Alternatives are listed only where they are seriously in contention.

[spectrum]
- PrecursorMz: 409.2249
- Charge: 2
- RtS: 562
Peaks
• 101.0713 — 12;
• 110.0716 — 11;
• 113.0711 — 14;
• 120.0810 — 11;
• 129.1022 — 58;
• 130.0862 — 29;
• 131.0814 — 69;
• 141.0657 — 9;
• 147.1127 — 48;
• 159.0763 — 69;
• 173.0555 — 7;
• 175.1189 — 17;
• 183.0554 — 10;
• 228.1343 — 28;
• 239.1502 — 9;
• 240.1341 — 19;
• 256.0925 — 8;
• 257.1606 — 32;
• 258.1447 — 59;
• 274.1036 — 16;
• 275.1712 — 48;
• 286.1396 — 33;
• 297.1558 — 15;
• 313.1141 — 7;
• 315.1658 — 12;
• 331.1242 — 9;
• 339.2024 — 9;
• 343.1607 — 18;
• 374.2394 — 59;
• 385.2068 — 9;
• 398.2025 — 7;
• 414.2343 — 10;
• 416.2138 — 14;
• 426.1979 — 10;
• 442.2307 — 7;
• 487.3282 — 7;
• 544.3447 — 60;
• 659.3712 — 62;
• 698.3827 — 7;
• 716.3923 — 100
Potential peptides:
1. TGDGIVQK - secure
Calculated mass: 816.4341 Da
Matched intensity: 84%
Bonds covered: 7 of 7
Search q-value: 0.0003
Protein: Utrophin (UTRN, P46939)
Position in protein: 2038-2045
Neutral mass: 816.435 Da
Order not shown by the fragments: none
Labelled peaks:
| m/z | ion |
|---|---|
| 101.0713 | imm. Q |
| 129.1022 | y1-H2O |
| 130.0862 | y1-NH3 |
| 131.0814 | a2 |
| 141.0657 | b2-H2O |
| 147.1127 | y1 |
| 159.0763 | b2 |
| 173.0555 | int(GD) |
| 228.1343 | int(VQ) |
| 256.0925 | b3-H2O |
| 257.1606 | y2-H2O |
| 258.1447 | y2-NH3 |
| 274.1036 | b3 |
| 275.1712 | y2 |
| 286.1396 | int(DGI) |
| 313.1141 | b4-H2O |
| 331.1242 | b4 |
| 343.1607 | int(GDGI) |
| 374.2394 | y3 |
| 385.2068 | int(DGIV) |
| 426.1979 | b5-H2O |
| 487.3282 | y4 |
| 544.3447 | y5 |
| 659.3712 | y6 |
| 698.3827 | y7-H2O |
| 716.3923 | y7 |

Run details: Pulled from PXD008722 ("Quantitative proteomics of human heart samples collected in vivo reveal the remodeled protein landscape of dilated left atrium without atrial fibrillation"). The sample under study is from Homo sapiens. Sample details: material: right atrium biopsy; clinical group: mitral valve regurgitation; fraction: 7. Proteolysis: trypsin. Instrument: Q Exactive; fragmentation: HCD.